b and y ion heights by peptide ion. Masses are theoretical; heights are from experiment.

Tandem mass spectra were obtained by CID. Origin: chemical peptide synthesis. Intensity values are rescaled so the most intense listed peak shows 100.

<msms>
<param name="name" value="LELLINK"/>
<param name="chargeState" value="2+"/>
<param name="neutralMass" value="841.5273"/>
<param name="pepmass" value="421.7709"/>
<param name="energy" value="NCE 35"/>
<peaks>
  <p mz="147.1128" intensity="1" label="y_1"/>
  <p mz="243.1339" intensity="52" label="b_2"/>
  <p mz="244.1656" intensity="5" label="y_4^2"/>
  <p mz="261.1557" intensity="3" label="y_2"/>
  <p mz="300.7076" intensity="1" label="y_5^2"/>
  <p mz="356.2180" intensity="10" label="b_3"/>
  <p mz="365.2289" intensity="1" label="y_6^2"/>
  <p mz="374.2398" intensity="11" label="y_3"/>
  <p mz="469.3021" intensity="6" label="b_4"/>
  <p mz="487.3239" intensity="16" label="y_4"/>
  <p mz="582.3861" intensity="3" label="b_5"/>
  <p mz="600.4079" intensity="100" label="y_5"/>
  <p mz="696.4291" intensity="1" label="b_6"/>
  <p mz="729.4505" intensity="7" label="y_6"/>
</peaks>
</msms>

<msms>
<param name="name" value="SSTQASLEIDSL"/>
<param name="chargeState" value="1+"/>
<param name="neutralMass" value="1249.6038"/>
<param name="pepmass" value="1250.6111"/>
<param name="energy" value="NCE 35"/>
<peaks>
  <p mz="404.1776" intensity="2" label="b_4"/>
  <p mz="447.2449" intensity="1" label="y_4"/>
  <p mz="475.2147" intensity="8" label="b_5"/>
  <p mz="562.2467" intensity="6" label="b_6"/>
  <p mz="576.2875" intensity="4" label="y_5"/>
  <p mz="675.3308" intensity="26" label="b_7"/>
  <p mz="689.3716" intensity="8" label="y_6"/>
  <p mz="776.4036" intensity="19" label="y_7"/>
  <p mz="804.3734" intensity="63" label="b_8"/>
  <p mz="847.4407" intensity="18" label="y_8"/>
  <p mz="917.4575" intensity="100" label="b_9"/>
  <p mz="975.4993" intensity="9" label="y_9"/>
  <p mz="1032.4844" intensity="68" label="b_10"/>
  <p mz="1076.5470" intensity="9" label="y_10"/>
  <p mz="1119.5165" intensity="93" label="b_11"/>
</peaks>
</msms>

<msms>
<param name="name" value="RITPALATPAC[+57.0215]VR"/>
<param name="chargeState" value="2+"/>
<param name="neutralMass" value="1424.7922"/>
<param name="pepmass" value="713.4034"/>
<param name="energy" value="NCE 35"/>
<peaks>
  <p mz="270.1924" intensity="4" label="b_2"/>
  <p mz="274.1874" intensity="2" label="y_2"/>
  <p mz="352.1814" intensity="1" label="y_6^2"/>
  <p mz="371.2401" intensity="10" label="b_3"/>
  <p mz="412.7531" intensity="4" label="b_8^2"/>
  <p mz="434.2180" intensity="5" label="y_3"/>
  <p mz="444.2420" intensity="18" label="y_8^2"/>
  <p mz="461.2794" intensity="3" label="b_9^2"/>
  <p mz="468.2929" intensity="7" label="b_4"/>
  <p mz="496.7980" intensity="1" label="b_10^2"/>
  <p mz="505.2551" intensity="6" label="y_4"/>
  <p mz="528.2869" intensity="8" label="y_10^2"/>
  <p mz="539.3300" intensity="13" label="b_5"/>
  <p mz="576.8134" intensity="2" label="b_11^2"/>
  <p mz="602.3079" intensity="50" label="y_5"/>
  <p mz="626.3475" intensity="9" label="b_12^2"/>
  <p mz="635.3528" intensity="15" label="y_12^2"/>
  <p mz="652.4141" intensity="27" label="b_6"/>
  <p mz="703.3556" intensity="80" label="y_6"/>
  <p mz="723.4512" intensity="25" label="b_7"/>
  <p mz="774.3927" intensity="29" label="y_7"/>
  <p mz="824.4988" intensity="100" label="b_8"/>
  <p mz="887.4767" intensity="21" label="y_8"/>
  <p mz="921.5516" intensity="1" label="b_9"/>
  <p mz="958.5139" intensity="9" label="y_9"/>
  <p mz="992.5887" intensity="34" label="b_10"/>
  <p mz="1055.5667" intensity="61" label="y_10"/>
  <p mz="1152.6194" intensity="22" label="b_11"/>
  <p mz="1156.6143" intensity="41" label="y_11"/>
  <p mz="1251.6877" intensity="30" label="b_12"/>
  <p mz="1269.6984" intensity="53" label="y_12"/>
</peaks>
</msms>

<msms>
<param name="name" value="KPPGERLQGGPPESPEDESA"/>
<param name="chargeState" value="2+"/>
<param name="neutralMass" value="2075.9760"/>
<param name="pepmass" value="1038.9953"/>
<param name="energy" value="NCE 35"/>
<peaks>
  <p mz="306.1296" intensity="6" label="y_3"/>
  <p mz="323.2078" intensity="2" label="b_3"/>
  <p mz="380.2292" intensity="1" label="b_4"/>
  <p mz="421.1565" intensity="4" label="y_4"/>
  <p mz="509.2718" intensity="9" label="b_5"/>
  <p mz="550.1991" intensity="2" label="y_5"/>
  <p mz="559.3093" intensity="11" label="b_11^2"/>
  <p mz="647.2519" intensity="63" label="y_6"/>
  <p mz="665.3729" intensity="10" label="b_6"/>
  <p mz="715.8730" intensity="4" label="b_14^2"/>
  <p mz="734.2839" intensity="57" label="y_7"/>
  <p mz="778.4570" intensity="25" label="b_7"/>
  <p mz="849.3843" intensity="3" label="y_16^2"/>
  <p mz="863.3265" intensity="7" label="y_8"/>
  <p mz="877.8950" intensity="100" label="y_17^2"/>
  <p mz="906.5156" intensity="44" label="b_8"/>
  <p mz="960.3793" intensity="20" label="y_9"/>
  <p mz="963.5370" intensity="26" label="b_9"/>
  <p mz="1020.5585" intensity="47" label="b_10"/>
</peaks>
</msms>

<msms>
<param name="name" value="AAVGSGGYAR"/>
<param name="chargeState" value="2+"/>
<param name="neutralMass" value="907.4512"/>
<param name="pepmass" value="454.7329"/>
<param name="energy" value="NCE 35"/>
<peaks>
  <p mz="143.0815" intensity="7" label="b_2"/>
  <p mz="175.1190" intensity="3" label="y_1"/>
  <p mz="242.1499" intensity="20" label="b_3"/>
  <p mz="246.1561" intensity="4" label="y_2"/>
  <p mz="262.1348" intensity="1" label="y_5^2"/>
  <p mz="299.1714" intensity="12" label="b_4"/>
  <p mz="305.6508" intensity="1" label="y_6^2"/>
  <p mz="334.1616" intensity="1" label="y_7^2"/>
  <p mz="383.6957" intensity="100" label="y_8^2"/>
  <p mz="386.2034" intensity="17" label="b_5"/>
  <p mz="409.2194" intensity="4" label="y_3"/>
  <p mz="419.2143" intensity="8" label="y_9^2"/>
  <p mz="443.2249" intensity="7" label="b_6"/>
  <p mz="466.2408" intensity="13" label="y_4"/>
  <p mz="500.2463" intensity="2" label="b_7"/>
  <p mz="523.2623" intensity="35" label="y_5"/>
  <p mz="610.2944" intensity="29" label="y_6"/>
  <p mz="663.3097" intensity="3" label="b_8"/>
  <p mz="667.3158" intensity="94" label="y_7"/>
  <p mz="734.3468" intensity="3" label="b_9"/>
  <p mz="766.3842" intensity="23" label="y_8"/>
  <p mz="837.4213" intensity="1" label="y_9"/>
</peaks>
</msms>

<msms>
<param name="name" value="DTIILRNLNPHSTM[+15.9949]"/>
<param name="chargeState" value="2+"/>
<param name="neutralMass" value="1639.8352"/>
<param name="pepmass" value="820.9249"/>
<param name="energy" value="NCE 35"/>
<peaks>
  <p mz="267.1009" intensity="1" label="y_2"/>
  <p mz="330.1660" intensity="1" label="b_3"/>
  <p mz="354.1329" intensity="3" label="y_3"/>
  <p mz="408.1895" intensity="1" label="y_7^2"/>
  <p mz="443.2500" intensity="1" label="b_4"/>
  <p mz="465.2109" intensity="1" label="y_8^2"/>
  <p mz="470.2847" intensity="1" label="b_8^2"/>
  <p mz="491.1919" intensity="8" label="y_4"/>
  <p mz="527.3062" intensity="1" label="b_9^2"/>
  <p mz="543.2615" intensity="1" label="y_9^2"/>
  <p mz="556.3341" intensity="1" label="b_5"/>
  <p mz="575.8326" intensity="2" label="b_10^2"/>
  <p mz="588.2446" intensity="49" label="y_5"/>
  <p mz="599.8035" intensity="2" label="y_10^2"/>
  <p mz="644.3621" intensity="17" label="b_11^2"/>
  <p mz="656.3455" intensity="4" label="y_11^2"/>
  <p mz="687.8781" intensity="20" label="b_12^2"/>
  <p mz="702.2875" intensity="7" label="y_6"/>
  <p mz="712.4352" intensity="6" label="b_6"/>
  <p mz="738.4019" intensity="10" label="b_13^2"/>
  <p mz="763.4114" intensity="19" label="y_13^2"/>
  <p mz="815.3716" intensity="1" label="y_7"/>
  <p mz="826.4781" intensity="1" label="b_7"/>
  <p mz="929.4146" intensity="3" label="y_8"/>
  <p mz="939.5622" intensity="20" label="b_8"/>
  <p mz="1053.6051" intensity="100" label="b_9"/>
  <p mz="1085.5156" intensity="4" label="y_9"/>
  <p mz="1150.6578" intensity="4" label="b_10"/>
  <p mz="1198.5997" intensity="3" label="y_10"/>
  <p mz="1287.7168" intensity="11" label="b_11"/>
  <p mz="1311.6838" intensity="1" label="y_11"/>
  <p mz="1374.7488" intensity="3" label="b_12"/>
  <p mz="1424.7678" intensity="1" label="y_12"/>
  <p mz="1475.7965" intensity="1" label="b_13"/>
</peaks>
</msms>

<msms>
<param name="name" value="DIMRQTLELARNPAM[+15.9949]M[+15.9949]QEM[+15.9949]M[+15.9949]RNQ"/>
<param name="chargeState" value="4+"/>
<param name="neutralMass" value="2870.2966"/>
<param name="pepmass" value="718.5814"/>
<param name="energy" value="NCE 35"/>
<peaks>
  <p mz="209.1139" intensity="1" label="y_3^2"/>
  <p mz="229.1183" intensity="2" label="b_2"/>
  <p mz="261.1194" intensity="3" label="y_2"/>
  <p mz="356.1493" intensity="4" label="y_5^2"/>
  <p mz="360.1588" intensity="2" label="b_3"/>
  <p mz="373.1867" intensity="6" label="b_6^2"/>
  <p mz="417.2205" intensity="10" label="y_3"/>
  <p mz="420.6706" intensity="13" label="y_6^2"/>
  <p mz="429.7287" intensity="8" label="b_7^2"/>
  <p mz="443.2432" intensity="2" label="b_11^3"/>
  <p mz="481.2575" intensity="3" label="b_12^3"/>
  <p mz="494.2500" intensity="16" label="b_8^2"/>
  <p mz="513.6085" intensity="5" label="b_13^3"/>
  <p mz="516.2599" intensity="6" label="b_4"/>
  <p mz="537.2875" intensity="9" label="b_14^3"/>
  <p mz="550.7921" intensity="15" label="b_9^2"/>
  <p mz="558.2175" intensity="10" label="y_8^2"/>
  <p mz="564.2559" intensity="12" label="y_4"/>
  <p mz="567.5706" intensity="3" label="y_13^3"/>
  <p mz="586.2993" intensity="17" label="b_15^3"/>
  <p mz="586.3106" intensity="17" label="b_10^2"/>
  <p mz="591.2496" intensity="9" label="y_14^3"/>
  <p mz="631.7352" intensity="21" label="y_9^2"/>
  <p mz="635.3111" intensity="31" label="b_16^3"/>
  <p mz="644.3185" intensity="11" label="b_5"/>
  <p mz="664.3612" intensity="38" label="b_11^2"/>
  <p mz="667.2538" intensity="5" label="y_10^2"/>
  <p mz="671.9585" intensity="10" label="y_16^3"/>
  <p mz="677.9973" intensity="26" label="b_17^3"/>
  <p mz="709.6532" intensity="18" label="y_17^3"/>
  <p mz="711.2913" intensity="14" label="y_5"/>
  <p mz="721.0115" intensity="11" label="b_18^3"/>
  <p mz="721.3826" intensity="11" label="b_12^2"/>
  <p mz="743.3358" intensity="3" label="y_18^3"/>
  <p mz="745.3661" intensity="12" label="b_6"/>
  <p mz="772.8016" intensity="10" label="y_12^2"/>
  <p mz="786.0219" intensity="2" label="y_19^3"/>
  <p mz="805.4276" intensity="80" label="b_14^2"/>
  <p mz="840.3339" intensity="27" label="y_6"/>
  <p mz="850.8522" intensity="14" label="y_13^2"/>
  <p mz="858.4502" intensity="13" label="b_7"/>
  <p mz="871.0688" intensity="53" label="b_21^3"/>
  <p mz="878.9453" intensity="100" label="b_15^2"/>
  <p mz="886.3708" intensity="22" label="y_14^2"/>
  <p mz="919.4305" intensity="5" label="y_22^3"/>
  <p mz="942.9128" intensity="12" label="y_15^2"/>
  <p mz="952.4630" intensity="28" label="b_16^2"/>
  <p mz="968.3925" intensity="9" label="y_7"/>
  <p mz="987.4928" intensity="15" label="b_8"/>
  <p mz="1007.4341" intensity="17" label="y_16^2"/>
  <p mz="1016.4922" intensity="19" label="b_17^2"/>
  <p mz="1081.0135" intensity="6" label="b_18^2"/>
  <p mz="1100.5769" intensity="3" label="b_9"/>
  <p mz="1114.5000" intensity="1" label="y_18^2"/>
  <p mz="1115.4279" intensity="4" label="y_8"/>
  <p mz="1154.5312" intensity="1" label="b_19^2"/>
  <p mz="1171.6140" intensity="1" label="b_10"/>
  <p mz="1178.5293" intensity="1" label="y_19^2"/>
  <p mz="1256.5798" intensity="1" label="y_20^2"/>
  <p mz="1262.4633" intensity="1" label="y_9"/>
  <p mz="1306.0995" intensity="1" label="b_21^2"/>
  <p mz="1322.1001" intensity="1" label="y_21^2"/>
  <p mz="1327.7151" intensity="1" label="b_11"/>
  <p mz="1333.5004" intensity="1" label="y_10"/>
  <p mz="1609.8479" intensity="1" label="b_14"/>
  <p mz="1756.8833" intensity="1" label="b_15"/>
</peaks>
</msms>

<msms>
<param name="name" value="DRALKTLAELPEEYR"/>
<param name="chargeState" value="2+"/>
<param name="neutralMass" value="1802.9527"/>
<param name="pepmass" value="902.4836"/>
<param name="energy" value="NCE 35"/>
<peaks>
  <p mz="272.1353" intensity="1" label="b_2"/>
  <p mz="338.1823" intensity="18" label="y_2"/>
  <p mz="343.1725" intensity="1" label="b_3"/>
  <p mz="435.2638" intensity="1" label="b_8^2"/>
  <p mz="456.2565" intensity="1" label="b_4"/>
  <p mz="467.2249" intensity="6" label="y_3"/>
  <p mz="468.2271" intensity="2" label="y_7^2"/>
  <p mz="556.3271" intensity="1" label="b_10^2"/>
  <p mz="560.2877" intensity="1" label="y_9^2"/>
  <p mz="584.3515" intensity="2" label="b_5"/>
  <p mz="596.2675" intensity="1" label="y_4"/>
  <p mz="669.3748" intensity="1" label="b_12^2"/>
  <p mz="685.3992" intensity="1" label="b_6"/>
  <p mz="693.3203" intensity="9" label="y_5"/>
  <p mz="731.4010" intensity="1" label="y_12^2"/>
  <p mz="766.9196" intensity="1" label="y_13^2"/>
  <p mz="798.4832" intensity="2" label="b_7"/>
  <p mz="806.4043" intensity="23" label="y_6"/>
  <p mz="815.4278" intensity="2" label="b_14^2"/>
  <p mz="844.9702" intensity="100" label="y_14^2"/>
  <p mz="869.5203" intensity="3" label="b_8"/>
  <p mz="935.4469" intensity="3" label="y_7"/>
  <p mz="998.5629" intensity="16" label="b_9"/>
  <p mz="1006.4840" intensity="6" label="y_8"/>
  <p mz="1111.6470" intensity="8" label="b_10"/>
  <p mz="1119.5681" intensity="5" label="y_9"/>
  <p mz="1208.6997" intensity="1" label="b_11"/>
  <p mz="1220.6157" intensity="8" label="y_10"/>
  <p mz="1337.7423" intensity="8" label="b_12"/>
  <p mz="1348.7107" intensity="3" label="y_11"/>
  <p mz="1461.7948" intensity="2" label="y_12"/>
  <p mz="1466.7849" intensity="17" label="b_13"/>
  <p mz="1532.8319" intensity="6" label="y_13"/>
  <p mz="1629.8483" intensity="3" label="b_14"/>
  <p mz="1688.9330" intensity="1" label="y_14"/>
</peaks>
</msms>

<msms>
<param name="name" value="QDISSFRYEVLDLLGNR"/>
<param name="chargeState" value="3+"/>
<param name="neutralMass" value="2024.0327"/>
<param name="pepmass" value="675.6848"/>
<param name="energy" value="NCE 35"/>
<peaks>
  <p mz="230.1373" intensity="1" label="y_4^2"/>
  <p mz="244.0928" intensity="2" label="b_2"/>
  <p mz="286.6794" intensity="1" label="y_5^2"/>
  <p mz="289.1619" intensity="3" label="y_2"/>
  <p mz="344.1928" intensity="1" label="y_6^2"/>
  <p mz="346.1833" intensity="42" label="y_3"/>
  <p mz="357.1768" intensity="3" label="b_3"/>
  <p mz="400.7349" intensity="2" label="y_7^2"/>
  <p mz="444.2089" intensity="2" label="b_4"/>
  <p mz="450.2691" intensity="1" label="y_8^2"/>
  <p mz="459.2674" intensity="27" label="y_4"/>
  <p mz="499.2405" intensity="1" label="b_8^2"/>
  <p mz="514.7904" intensity="1" label="y_9^2"/>
  <p mz="531.2409" intensity="1" label="b_5"/>
  <p mz="563.7618" intensity="5" label="b_9^2"/>
  <p mz="572.3515" intensity="22" label="y_5"/>
  <p mz="596.3220" intensity="2" label="y_10^2"/>
  <p mz="613.2960" intensity="13" label="b_10^2"/>
  <p mz="669.8381" intensity="100" label="b_11^2"/>
  <p mz="687.3784" intensity="26" label="y_6"/>
  <p mz="727.3515" intensity="18" label="b_12^2"/>
  <p mz="747.9068" intensity="6" label="y_12^2"/>
  <p mz="783.8936" intensity="25" label="b_13^2"/>
  <p mz="791.4229" intensity="14" label="y_13^2"/>
  <p mz="800.4625" intensity="18" label="y_7"/>
  <p mz="834.9388" intensity="34" label="y_14^2"/>
  <p mz="840.4356" intensity="30" label="b_14^2"/>
  <p mz="868.9464" intensity="6" label="b_15^2"/>
  <p mz="891.4809" intensity="30" label="y_15^2"/>
  <p mz="899.5309" intensity="8" label="y_8"/>
  <p mz="925.9678" intensity="3" label="b_16^2"/>
  <p mz="948.9943" intensity="3" label="y_16^2"/>
  <p mz="1028.5735" intensity="1" label="y_9"/>
  <p mz="1126.5164" intensity="1" label="b_9"/>
  <p mz="1191.6368" intensity="1" label="y_10"/>
  <p mz="1225.5848" intensity="2" label="b_10"/>
  <p mz="1338.6688" intensity="1" label="b_11"/>
  <p mz="1453.6958" intensity="1" label="b_12"/>
  <p mz="1566.7799" intensity="1" label="b_13"/>
  <p mz="1736.8854" intensity="1" label="b_15"/>
</peaks>
</msms>